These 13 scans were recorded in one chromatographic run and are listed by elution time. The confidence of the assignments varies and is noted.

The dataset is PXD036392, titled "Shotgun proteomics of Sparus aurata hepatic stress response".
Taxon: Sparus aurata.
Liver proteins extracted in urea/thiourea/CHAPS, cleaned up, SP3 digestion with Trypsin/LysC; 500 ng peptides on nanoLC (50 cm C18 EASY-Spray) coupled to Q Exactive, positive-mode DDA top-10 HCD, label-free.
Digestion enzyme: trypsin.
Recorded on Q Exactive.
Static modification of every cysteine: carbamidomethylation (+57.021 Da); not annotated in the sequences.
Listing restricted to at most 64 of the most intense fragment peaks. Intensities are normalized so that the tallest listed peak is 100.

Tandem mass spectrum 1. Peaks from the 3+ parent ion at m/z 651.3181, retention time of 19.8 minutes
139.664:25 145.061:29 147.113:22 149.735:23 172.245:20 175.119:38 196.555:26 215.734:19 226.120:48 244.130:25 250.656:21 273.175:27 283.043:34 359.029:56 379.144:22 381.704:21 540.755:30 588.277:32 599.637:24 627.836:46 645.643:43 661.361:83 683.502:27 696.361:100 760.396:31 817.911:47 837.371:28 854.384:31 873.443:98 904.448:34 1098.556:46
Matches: {"SGSSNQHRPQPDGASSALR": "fairly high"}
Ions assigned:
145.06	b2
175.12	y1
226.12	int PQ
627.84	y12++
645.64	parent-NH3+++
661.36	y7
696.36	y13++
760.40	y14++
837.37	b8-NH3
854.38	b8
873.44	y9
904.45	y17++
1098.56	y11

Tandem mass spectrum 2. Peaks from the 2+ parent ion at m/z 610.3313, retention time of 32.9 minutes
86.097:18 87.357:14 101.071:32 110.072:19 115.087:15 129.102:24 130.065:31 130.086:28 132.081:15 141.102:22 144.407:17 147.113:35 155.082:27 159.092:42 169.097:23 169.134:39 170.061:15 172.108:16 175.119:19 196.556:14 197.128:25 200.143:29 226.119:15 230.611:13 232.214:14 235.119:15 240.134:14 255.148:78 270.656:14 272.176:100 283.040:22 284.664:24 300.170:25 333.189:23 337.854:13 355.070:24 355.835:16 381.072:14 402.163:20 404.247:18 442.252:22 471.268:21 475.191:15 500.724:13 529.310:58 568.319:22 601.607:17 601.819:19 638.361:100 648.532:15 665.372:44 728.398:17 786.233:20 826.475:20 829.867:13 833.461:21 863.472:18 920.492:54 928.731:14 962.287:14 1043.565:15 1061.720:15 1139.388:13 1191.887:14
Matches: {"WLGPQPHSAVK": "fairly high"}
Ions assigned:
86.10	imm. L/I
101.07	imm. Q
110.07	imm. H
129.10	y1-H2O
130.09	y1-NH3
147.11	y1
159.09	imm. W
272.18	a2
300.17	b2
404.25	y4
601.82	parent-NH3++
638.36	y6
863.47	y8
920.49	y9

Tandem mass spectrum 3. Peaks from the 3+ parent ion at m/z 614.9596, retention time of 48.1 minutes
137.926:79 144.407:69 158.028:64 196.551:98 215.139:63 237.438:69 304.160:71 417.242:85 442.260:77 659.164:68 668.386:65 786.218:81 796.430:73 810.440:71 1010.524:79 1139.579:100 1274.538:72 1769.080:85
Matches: {"IESCSQQDVELHIER": "fairly high"}
Ions assigned:
215.14	a2
304.16	y2
417.24	y3
796.43	y6
1010.52	y8

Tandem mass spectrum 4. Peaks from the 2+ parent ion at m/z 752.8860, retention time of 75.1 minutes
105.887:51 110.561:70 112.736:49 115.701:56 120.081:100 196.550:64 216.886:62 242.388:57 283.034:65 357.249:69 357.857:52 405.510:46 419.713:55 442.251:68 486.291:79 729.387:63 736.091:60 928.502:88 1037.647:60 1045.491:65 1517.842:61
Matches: {"VTDNFSNLQEPLK": "fairly high"}
Ions assigned:
120.08	imm. F
357.25	y3
486.29	y4
928.50	y8

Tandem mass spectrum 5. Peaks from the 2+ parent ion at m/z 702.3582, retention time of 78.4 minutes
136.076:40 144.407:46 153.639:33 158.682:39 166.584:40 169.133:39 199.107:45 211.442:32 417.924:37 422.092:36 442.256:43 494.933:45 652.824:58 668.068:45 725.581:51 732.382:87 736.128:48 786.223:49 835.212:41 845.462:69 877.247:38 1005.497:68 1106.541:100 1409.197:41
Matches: {"VPTTCLMNVVNR": "fairly high"}
Ions assigned:
169.13	a2
652.82	y11++
732.38	y6
845.46	y7
1005.50	y8
1106.54	y9

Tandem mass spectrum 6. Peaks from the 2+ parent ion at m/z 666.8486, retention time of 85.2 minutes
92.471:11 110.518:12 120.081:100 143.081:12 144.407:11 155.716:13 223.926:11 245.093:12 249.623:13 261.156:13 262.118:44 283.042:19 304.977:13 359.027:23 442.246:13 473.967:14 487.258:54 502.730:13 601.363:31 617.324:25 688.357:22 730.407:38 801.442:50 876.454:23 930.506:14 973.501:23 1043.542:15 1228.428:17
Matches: {"AAFNQAEALIER": "fairly high"}
Ions assigned:
120.08	imm. F
143.08	b2
601.36	y5
730.41	y6
801.44	y7
1043.54	y9

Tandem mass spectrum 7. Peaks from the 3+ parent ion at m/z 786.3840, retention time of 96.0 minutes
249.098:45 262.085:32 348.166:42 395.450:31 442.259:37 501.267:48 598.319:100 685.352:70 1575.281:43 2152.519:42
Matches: {"LVECPDPSVLEYGNVSPPQEK": "low"}
Ions assigned:
501.27	y4
598.32	y5
685.35	y6

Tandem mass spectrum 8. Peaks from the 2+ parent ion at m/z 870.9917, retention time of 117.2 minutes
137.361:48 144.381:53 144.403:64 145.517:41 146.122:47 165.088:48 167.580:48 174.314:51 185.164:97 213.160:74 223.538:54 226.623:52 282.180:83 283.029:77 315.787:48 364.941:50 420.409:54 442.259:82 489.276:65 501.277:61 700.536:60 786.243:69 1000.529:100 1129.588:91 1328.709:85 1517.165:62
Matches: {"LVSLSLQQFVHSVGAR": "fairly high"}
Ions assigned:
185.16	a2
213.16	b2
282.18	b3-H2O
489.28	y5
1000.53	y9
1328.71	y12

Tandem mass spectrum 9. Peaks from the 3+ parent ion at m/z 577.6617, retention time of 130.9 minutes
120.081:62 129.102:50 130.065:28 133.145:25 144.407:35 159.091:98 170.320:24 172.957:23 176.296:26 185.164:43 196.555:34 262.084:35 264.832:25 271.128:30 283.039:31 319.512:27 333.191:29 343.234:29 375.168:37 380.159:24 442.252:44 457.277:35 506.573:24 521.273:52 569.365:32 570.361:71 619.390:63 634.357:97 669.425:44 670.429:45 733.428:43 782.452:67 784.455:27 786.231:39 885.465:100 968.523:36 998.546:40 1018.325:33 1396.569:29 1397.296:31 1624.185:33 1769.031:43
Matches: {"KLDVLSNDLVINM(+15.99)LK": "fairly high"}
Ions assigned:
129.10	y1-H2O
343.23	y3-CH4SO
375.17	int INM(+15.99)
457.28	y4-CH4SO
521.27	y4
569.37	b5
570.36	y5-CH4SO
634.36	y5
669.43	y6-CH4SO
733.43	y6
885.47	b8
998.55	b9

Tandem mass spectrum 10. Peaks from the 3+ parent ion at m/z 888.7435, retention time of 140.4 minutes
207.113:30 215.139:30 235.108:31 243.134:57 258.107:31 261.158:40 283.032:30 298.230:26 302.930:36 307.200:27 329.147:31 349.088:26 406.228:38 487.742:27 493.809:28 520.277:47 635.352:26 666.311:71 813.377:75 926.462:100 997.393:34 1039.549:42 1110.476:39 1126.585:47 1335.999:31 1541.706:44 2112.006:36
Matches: {"AVDFQEAQAYADDNSLLFMETSAK": "fairly high"}
Ions assigned:
207.11	int AY-CO
235.11	int AY
258.11	int QE
261.16	int LF
329.15	int QEA
406.23	y4
520.28	y9++
666.31	y6
813.38	y7
926.46	y8
1039.55	y9
1126.59	y10
1541.71	y14

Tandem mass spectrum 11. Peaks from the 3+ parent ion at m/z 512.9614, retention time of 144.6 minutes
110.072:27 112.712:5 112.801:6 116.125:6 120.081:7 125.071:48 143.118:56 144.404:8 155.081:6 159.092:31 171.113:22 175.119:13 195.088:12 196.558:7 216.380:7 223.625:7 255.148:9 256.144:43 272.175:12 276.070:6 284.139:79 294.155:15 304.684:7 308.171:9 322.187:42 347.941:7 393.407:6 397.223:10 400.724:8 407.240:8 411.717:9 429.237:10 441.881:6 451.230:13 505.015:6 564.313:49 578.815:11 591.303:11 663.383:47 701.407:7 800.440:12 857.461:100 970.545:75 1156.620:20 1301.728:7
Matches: {"GLIPWLGHVLEFR": "high"}
Ions assigned:
110.07	imm. H
120.08	imm. F
143.12	a2
159.09	imm. W
171.11	b2
175.12	y1
195.09	int GH
256.14	int PW-CO
284.14	int PW
294.16	int GHV
308.17	int LGH
322.19	y2
397.22	int IPW
400.72	y6++
407.24	int LGHV
429.24	y7++
451.23	y3
564.31	y4
578.82	y9++
591.30	int PWLGH
663.38	y5
800.44	y6
857.46	y7
970.55	y8
1156.62	y9

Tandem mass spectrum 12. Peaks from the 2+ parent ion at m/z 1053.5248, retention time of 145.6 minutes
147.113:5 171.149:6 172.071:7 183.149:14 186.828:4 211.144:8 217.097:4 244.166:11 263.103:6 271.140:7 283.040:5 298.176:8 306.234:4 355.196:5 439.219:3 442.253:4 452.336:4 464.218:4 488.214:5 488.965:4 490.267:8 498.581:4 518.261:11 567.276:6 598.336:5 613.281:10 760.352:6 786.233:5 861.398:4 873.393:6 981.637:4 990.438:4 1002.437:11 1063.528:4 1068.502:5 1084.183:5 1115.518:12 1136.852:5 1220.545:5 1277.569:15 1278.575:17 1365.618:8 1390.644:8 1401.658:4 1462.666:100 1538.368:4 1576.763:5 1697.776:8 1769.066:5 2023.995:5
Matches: {"VVPLSGYIGMVETFSSYEK": "high"}
Ions assigned:
147.11	y1
171.15	a2
439.22	y3
613.28	y5
760.35	y6
861.40	y7
990.44	y8
1220.55	y10
1277.57	y11
1390.64	y12
1697.78	y15
Looks chimeric with: FDVGNLPSYIECDLYFR (2+, m/z 1054.49): b2 263.10, y4 598.34, y6 873.39, y7 1002.44, y8 1115.52, y9 1278.58, y10 1365.62, y11 1462.67

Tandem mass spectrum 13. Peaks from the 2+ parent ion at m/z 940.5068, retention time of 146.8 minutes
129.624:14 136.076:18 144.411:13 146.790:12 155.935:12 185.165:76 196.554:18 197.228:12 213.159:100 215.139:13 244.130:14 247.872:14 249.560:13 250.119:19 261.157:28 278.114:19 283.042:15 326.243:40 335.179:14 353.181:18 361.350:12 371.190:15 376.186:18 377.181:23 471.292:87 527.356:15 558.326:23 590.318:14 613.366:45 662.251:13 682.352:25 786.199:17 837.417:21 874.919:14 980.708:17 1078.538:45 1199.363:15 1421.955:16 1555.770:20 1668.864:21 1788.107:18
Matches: {"IVLFDTLLEDYSPLNK": "fairly high"}
Ions assigned:
136.08	imm. Y
185.17	a2
213.16	b2
215.14	int TL
244.13	y2-NH3
261.16	y2
326.24	b3
376.19	int LFD
471.29	y4
558.33	y5
1078.54	y9